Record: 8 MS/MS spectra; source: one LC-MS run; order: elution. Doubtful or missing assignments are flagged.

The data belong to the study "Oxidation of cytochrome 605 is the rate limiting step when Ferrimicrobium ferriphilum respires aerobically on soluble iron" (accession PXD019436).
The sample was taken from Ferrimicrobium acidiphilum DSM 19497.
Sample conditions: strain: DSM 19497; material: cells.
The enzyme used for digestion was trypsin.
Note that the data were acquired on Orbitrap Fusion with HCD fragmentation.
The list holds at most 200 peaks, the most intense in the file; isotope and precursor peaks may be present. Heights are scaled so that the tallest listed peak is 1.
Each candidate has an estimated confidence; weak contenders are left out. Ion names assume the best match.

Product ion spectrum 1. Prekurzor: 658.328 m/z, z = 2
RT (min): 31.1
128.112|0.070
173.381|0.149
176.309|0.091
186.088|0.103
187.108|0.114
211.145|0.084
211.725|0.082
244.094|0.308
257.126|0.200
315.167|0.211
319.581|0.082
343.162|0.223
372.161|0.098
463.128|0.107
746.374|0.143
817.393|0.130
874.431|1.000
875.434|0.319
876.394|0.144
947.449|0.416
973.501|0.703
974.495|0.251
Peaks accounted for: 746.374 is y6+, 874.431 is y8+, 973.501 is y9+, 244.094 is b3+, 343.162 is b4+, 315.167 is a4+, 875.434 is y8+ 13C
Peptide call: GADVVGADDLVER
Posterior probability: 90%
Modified residues: none
Elemental formula: C54H90N16O22
Monoisotopic mass: 1314.6416 Da
Specificity: one end was not made by the enzyme
Order not shown by the fragments: G1-D3, G6-A7, D8-R13

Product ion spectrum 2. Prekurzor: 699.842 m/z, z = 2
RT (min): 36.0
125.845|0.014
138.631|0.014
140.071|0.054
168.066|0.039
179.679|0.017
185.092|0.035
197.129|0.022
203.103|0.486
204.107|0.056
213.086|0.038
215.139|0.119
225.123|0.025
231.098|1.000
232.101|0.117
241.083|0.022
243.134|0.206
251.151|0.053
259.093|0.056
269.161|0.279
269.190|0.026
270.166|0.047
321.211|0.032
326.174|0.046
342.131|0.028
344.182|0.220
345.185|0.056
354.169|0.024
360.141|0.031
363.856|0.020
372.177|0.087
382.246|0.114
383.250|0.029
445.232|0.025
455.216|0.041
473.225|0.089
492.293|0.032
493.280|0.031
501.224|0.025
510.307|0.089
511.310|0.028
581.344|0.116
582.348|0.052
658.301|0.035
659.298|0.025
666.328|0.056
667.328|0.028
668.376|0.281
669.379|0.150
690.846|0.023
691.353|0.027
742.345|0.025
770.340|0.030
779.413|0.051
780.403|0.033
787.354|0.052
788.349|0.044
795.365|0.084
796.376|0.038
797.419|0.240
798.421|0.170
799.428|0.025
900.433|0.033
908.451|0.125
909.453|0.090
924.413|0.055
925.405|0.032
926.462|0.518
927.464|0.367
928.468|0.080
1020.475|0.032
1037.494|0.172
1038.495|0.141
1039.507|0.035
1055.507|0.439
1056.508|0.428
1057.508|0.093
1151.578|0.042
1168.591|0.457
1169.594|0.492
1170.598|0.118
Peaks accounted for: 269.161 is y2+, 382.246 is y3+, 510.307 is y4+, 581.344 is y5+, 668.376 is y6+, 797.419 is y7+, 926.462 is y8+, 1055.507 is y9+, 1168.591 is y10+, 231.098 is b2+, 344.182 is b3+, 473.225 is b4+, 251.151 is y2-H2O+, 492.293 is y4-H2O+, 493.280 is y4-NH3+, 779.413 is y7-H2O+, 908.451 is y8-H2O+, 1037.494 is y9-H2O+, 213.086 is b2-H2O+, 326.174 is b3-H2O+, 455.216 is b4-H2O+, 203.103 is a2+, 445.232 is a4+, 690.846 is p-H2O++, 215.139 is internal EL-CO, 225.123 is internal EL-H2O, 241.083 is internal EE-H2O, 243.134 is internal EL, 259.093 is internal EE, 354.169 is internal ELE-H2O, 372.177 is internal ELE, 501.224 is internal ELEE, 204.107 is a2+ 13C, 232.101 is b2+ 13C, 270.166 is y2+ 13C, 345.185 is b3+ 13C, 383.250 is y3+ 13C, 511.310 is y4+ 13C, 582.348 is y5+ 13C, 669.379 is y6+ 13C, 691.353 is p-H2O++ 13C, 798.421 is y7+ 13C, 799.428 is y7+ 13C2, 909.453 is y8-H2O+ 13C, 927.464 is y8+ 13C, 928.468 is y8+ 13C2, 1038.495 is y9-H2O+ 13C, 1039.507 is y9-H2O+ 13C2, 1056.508 is y9+ 13C, 1057.508 is y9+ 13C2, 1169.594 is y10+ 13C, 1170.598 is y10+ 13C2
Peptide call: TELEEESAQLHL
Posterior probability: 99%
Modified residues: none
Elemental formula: C59H95N15O24
Monoisotopic mass: 1397.6674 Da
Specificity: one end was not made by the enzyme
Order not shown by the fragments: T1-E2, H11-L12

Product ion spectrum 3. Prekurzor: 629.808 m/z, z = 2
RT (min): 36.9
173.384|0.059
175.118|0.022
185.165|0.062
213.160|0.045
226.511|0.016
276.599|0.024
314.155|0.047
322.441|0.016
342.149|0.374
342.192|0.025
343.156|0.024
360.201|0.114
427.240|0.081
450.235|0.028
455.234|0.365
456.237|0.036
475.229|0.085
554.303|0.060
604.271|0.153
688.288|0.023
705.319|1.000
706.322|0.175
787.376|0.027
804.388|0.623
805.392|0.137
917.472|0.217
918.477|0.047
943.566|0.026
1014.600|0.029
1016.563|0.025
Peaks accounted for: 175.118 is y1+, 360.201 is y3+, 475.229 is y4+, 604.271 is y5+, 705.319 is y6+, 804.388 is y7+, 917.472 is y8+, 342.149 is b3+, 455.234 is b4+, 554.303 is b5+, 342.192 is y3-H2O+, 688.288 is y6-NH3+, 450.235 is y8-H2O++, 314.155 is a3+, 427.240 is a4+, 185.165 is internal VL-CO, 213.160 is internal VL, 343.156 is b3+ 13C, 456.237 is b4+ 13C, 706.322 is y6+ 13C, 805.392 is y7+ 13C, 918.477 is y8+ 13C
Peptide call: C[Pyro-carbamidomethyl]VVLVTEDGQR
Posterior probability: 70%

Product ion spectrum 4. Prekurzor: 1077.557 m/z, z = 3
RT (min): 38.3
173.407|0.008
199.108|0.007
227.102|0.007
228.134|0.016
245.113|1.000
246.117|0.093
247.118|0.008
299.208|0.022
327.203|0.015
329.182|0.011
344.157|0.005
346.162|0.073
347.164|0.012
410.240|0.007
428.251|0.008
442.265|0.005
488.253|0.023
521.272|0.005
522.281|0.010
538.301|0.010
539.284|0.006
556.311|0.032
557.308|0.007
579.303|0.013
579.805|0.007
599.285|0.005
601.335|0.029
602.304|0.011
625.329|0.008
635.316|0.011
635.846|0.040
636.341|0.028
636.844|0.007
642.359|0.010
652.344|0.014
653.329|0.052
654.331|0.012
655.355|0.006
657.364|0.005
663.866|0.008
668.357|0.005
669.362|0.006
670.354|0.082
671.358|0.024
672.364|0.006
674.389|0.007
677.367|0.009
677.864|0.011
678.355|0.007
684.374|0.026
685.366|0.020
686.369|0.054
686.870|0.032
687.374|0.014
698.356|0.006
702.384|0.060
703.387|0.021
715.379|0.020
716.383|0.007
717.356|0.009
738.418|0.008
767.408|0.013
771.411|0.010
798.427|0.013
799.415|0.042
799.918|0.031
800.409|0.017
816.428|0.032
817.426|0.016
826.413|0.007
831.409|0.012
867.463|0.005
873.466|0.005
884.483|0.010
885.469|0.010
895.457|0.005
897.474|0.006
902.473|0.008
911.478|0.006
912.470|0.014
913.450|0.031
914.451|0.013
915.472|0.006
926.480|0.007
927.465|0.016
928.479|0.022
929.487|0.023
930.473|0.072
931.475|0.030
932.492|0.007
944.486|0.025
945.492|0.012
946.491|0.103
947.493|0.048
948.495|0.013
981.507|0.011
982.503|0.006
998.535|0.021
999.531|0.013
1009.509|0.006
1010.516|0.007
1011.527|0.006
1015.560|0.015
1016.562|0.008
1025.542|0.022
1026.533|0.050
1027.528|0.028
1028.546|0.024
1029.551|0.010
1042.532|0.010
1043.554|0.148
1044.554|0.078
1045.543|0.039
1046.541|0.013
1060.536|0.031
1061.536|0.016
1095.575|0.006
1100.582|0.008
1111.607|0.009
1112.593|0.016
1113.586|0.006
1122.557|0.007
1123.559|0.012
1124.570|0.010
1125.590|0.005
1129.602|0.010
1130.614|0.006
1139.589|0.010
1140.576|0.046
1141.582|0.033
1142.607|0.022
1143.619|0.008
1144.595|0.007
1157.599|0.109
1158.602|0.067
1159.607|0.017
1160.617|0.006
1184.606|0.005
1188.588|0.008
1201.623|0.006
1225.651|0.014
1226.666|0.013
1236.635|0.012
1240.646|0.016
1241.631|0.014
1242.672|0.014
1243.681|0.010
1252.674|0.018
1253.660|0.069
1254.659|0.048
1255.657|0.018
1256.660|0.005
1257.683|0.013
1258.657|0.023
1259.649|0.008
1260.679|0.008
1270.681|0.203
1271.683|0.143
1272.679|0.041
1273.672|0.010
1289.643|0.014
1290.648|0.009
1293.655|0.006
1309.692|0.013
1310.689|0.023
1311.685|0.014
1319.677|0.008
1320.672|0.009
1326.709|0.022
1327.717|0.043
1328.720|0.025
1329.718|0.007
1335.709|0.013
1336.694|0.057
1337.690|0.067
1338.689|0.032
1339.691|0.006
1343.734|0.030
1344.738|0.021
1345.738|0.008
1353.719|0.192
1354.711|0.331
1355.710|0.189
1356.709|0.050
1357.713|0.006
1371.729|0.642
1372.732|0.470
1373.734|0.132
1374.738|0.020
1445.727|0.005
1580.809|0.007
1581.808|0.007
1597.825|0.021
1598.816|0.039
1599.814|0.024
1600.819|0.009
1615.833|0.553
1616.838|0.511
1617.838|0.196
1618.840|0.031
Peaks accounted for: 1043.554 is y11+, 522.281 is y11++, 1201.623 is y13+, 601.335 is y13++, 1129.602 is b22++, 556.311 is y6-H2O+, 1026.533 is y11-NH3+, 1184.606 is y13-NH3+, 926.480 is y19-NH3++, 1242.672 is y25-NH3++, 1319.677 is b26-H2O++, 1027.528 is y11-NH3+ 13C, 1044.554 is y11+ 13C
Peptide call: M[Oxidation]GLRASPTGDLVFESVRVPGTALVGEVGDGVK as its M+1 isotope
Posterior probability: 45%
Alternative assignments: MGLRASPTGDLVFESVRVP[Oxidation]GTALVGEVGDGVK as its M+1 isotope (prob. 15%)

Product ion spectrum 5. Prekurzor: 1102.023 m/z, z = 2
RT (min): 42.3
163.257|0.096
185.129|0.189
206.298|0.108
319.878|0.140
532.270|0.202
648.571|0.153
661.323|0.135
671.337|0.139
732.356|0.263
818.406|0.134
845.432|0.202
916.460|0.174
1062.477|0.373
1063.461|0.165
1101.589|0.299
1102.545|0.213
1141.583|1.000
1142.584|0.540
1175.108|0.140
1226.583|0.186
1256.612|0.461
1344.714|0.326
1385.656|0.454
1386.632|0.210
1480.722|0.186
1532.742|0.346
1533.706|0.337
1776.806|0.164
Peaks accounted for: 532.270 is y4+, 661.323 is y5+, 732.356 is y6+, 845.432 is y7+, 916.460 is y8+, 1141.583 is y10+, 1256.612 is y11+, 1385.656 is y12+, 1532.742 is y13+, 1776.806 is y15+, 185.129 is b2+, 671.337 is b6+, 818.406 is b7+, 1062.477 is b9+, 1142.584 is y10+ 13C
Peptide call: IALEN[Deamidated]EFEDPQALAELEDR
Posterior probability: 95%
Modified residues: deamidation on N5
Elemental formula: C95H147N23O37
Monoisotopic mass: 2202.0328 Da
Order not shown by the fragments: I1-A2, L3-E4, N5-E6, P10-Q11, L16-R19

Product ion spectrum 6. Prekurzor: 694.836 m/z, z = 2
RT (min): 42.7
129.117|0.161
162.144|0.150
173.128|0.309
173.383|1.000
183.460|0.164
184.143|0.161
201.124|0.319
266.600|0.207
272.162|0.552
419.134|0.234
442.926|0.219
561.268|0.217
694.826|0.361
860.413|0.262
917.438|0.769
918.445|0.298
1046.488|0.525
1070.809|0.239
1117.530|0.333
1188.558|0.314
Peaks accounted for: 561.268 is y5+, 860.413 is y8+, 917.438 is y9+, 1046.488 is y10+, 1117.530 is y11+, 1188.558 is y12+, 201.124 is b2+, 272.162 is b3+, 173.128 is a2+, 918.445 is y9+ 13C
Peptide call: SLAAQ[Deamidated]GADLEGEAR
Posterior probability: 90%
Modified residues: deamidation on Q5
Elemental formula: C56H93N17O24
Monoisotopic mass: 1387.6579 Da
Order not shown by the fragments: S1-L2, A7-L9, E10-R14

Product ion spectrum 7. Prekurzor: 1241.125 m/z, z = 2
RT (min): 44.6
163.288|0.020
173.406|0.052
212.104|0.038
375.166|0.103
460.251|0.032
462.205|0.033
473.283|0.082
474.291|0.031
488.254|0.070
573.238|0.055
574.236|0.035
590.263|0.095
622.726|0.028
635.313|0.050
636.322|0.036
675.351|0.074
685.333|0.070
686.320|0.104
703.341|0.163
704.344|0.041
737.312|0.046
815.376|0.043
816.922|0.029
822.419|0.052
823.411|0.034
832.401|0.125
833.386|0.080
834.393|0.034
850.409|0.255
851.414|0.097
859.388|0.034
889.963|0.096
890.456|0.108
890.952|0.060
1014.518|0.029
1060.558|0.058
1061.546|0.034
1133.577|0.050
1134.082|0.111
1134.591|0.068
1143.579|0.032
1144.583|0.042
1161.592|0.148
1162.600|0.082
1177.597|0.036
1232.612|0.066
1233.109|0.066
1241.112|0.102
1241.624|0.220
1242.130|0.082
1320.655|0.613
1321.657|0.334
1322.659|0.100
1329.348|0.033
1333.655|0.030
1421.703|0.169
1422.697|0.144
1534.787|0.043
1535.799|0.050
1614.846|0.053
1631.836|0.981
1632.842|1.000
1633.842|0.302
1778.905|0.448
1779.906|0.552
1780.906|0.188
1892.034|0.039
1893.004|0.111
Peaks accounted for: 473.283 is y4+, 1320.655 is y12+, 1421.703 is y13+, 1534.787 is y14+, 1631.836 is y15+, 1778.905 is y16+, 889.963 is y16++, 1133.577 is y20++, 703.341 is b7+, 850.409 is b8+, 1161.592 is b11+, 685.333 is b7-H2O+, 686.320 is b7-NH3+, 832.401 is b8-H2O+, 833.386 is b8-NH3+, 1143.579 is b11-H2O+, 675.351 is a7+, 822.419 is a8+, 1232.612 is p-NH3++, 212.104 is internal PN, 375.166 is internal PNY, 488.254 is internal PNYI, 474.291 is y4+ 13C, 704.344 is b7+ 13C, 834.393 is b8-NH3+ 13C, 851.414 is b8+ 13C, 1134.082 is y20++ 13C, 1134.591 is y20++ 13C2, 1144.583 is b11-H2O+ 13C, 1162.600 is b11+ 13C, 1233.109 is p-NH3++ 13C, 1321.657 is y12+ 13C, 1322.659 is y12+ 13C2, 1422.697 is y13+ 13C, 1535.799 is y14+ 13C, 1632.842 is y15+ 13C, 1633.842 is y15+ 13C2, 1779.906 is y16+ 13C, 1780.906 is y16+ 13C2
Peptide call: GASPNYIFPLTPSTNFSVDNLAR
Posterior probability: 90%
Modified residues: none
Elemental formula: C112H169N29O35
Monoisotopic mass: 2480.2336 Da
Specificity: one end was not made by the enzyme
Order not shown by the fragments: G1-S3, P4-I7, P12-D19, N20-R23

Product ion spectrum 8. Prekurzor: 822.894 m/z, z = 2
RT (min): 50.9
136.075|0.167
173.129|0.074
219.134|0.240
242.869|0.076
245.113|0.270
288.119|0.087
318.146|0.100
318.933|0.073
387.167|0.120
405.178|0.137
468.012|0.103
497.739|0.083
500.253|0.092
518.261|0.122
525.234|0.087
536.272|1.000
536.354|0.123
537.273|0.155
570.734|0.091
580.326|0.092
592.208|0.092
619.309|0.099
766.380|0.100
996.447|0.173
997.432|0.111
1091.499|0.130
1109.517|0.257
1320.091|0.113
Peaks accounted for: 219.134 is y2+, 536.272 is y5+, 288.119 is b3+, 619.309 is b6+, 766.380 is b7+, 1109.517 is b10+, 518.261 is y5-H2O+, 1091.499 is b10-H2O+, 318.146 is internal PGY, 405.178 is internal PGYS, 136.075 is imm(Y), 537.273 is y5+ 13C
Peptide call: TEGLFAFDDIPGYSL
Posterior probability: 90%
Modified residues: none
Elemental formula: C77H109N15O25
Monoisotopic mass: 1643.7719 Da
Specificity: one end was not made by the enzyme
Order not shown by the fragments: T1-G3, L4-A6, D8-I10, P11-Y13, S14-L15